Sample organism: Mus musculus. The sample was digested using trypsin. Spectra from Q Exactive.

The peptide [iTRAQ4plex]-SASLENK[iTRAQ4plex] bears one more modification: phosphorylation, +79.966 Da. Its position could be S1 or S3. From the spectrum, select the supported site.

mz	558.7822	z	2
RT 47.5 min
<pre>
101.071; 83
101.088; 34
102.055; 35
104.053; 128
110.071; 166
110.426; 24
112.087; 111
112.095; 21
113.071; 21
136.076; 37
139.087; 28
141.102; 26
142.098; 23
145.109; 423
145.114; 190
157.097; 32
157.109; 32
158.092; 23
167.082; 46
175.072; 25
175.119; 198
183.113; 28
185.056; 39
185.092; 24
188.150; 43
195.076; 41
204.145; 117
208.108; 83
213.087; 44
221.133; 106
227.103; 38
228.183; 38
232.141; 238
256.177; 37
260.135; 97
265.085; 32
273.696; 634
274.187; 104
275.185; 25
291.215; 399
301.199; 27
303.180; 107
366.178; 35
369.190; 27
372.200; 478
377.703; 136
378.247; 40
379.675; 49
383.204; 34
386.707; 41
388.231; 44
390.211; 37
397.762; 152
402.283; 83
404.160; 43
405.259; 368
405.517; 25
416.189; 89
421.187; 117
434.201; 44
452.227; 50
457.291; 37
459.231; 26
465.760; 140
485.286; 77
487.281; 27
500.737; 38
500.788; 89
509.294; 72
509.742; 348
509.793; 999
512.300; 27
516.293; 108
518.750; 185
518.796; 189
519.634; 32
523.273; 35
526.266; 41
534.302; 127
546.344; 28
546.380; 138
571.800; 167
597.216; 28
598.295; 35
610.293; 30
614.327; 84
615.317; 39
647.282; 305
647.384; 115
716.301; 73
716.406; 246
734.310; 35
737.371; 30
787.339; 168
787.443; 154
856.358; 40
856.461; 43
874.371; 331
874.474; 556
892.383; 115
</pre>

Answer: S3 ([iTRAQ4plex]-SAS[Phospho]LENK[iTRAQ4plex]). b1 at 232.141 and b2 at 303.180: consistent with S3, not with S1.

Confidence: 99%
Ions assigned:
mz,ion
102.055,E immonium
145.109,tag ion
204.145,a1
232.141,b1
274.187,y1-NH3
275.185,a2
291.215,y1
303.180,b2
372.200,b3-H3PO4
388.231,y2-NH3
405.259,y2
485.286,b4-H3PO4
509.793,prec-H3PO4++
516.293,y3-H2O
534.302,y3
614.327,b5-H3PO4
647.384,y4
716.406,y5-H3PO4
787.443,y6-H3PO4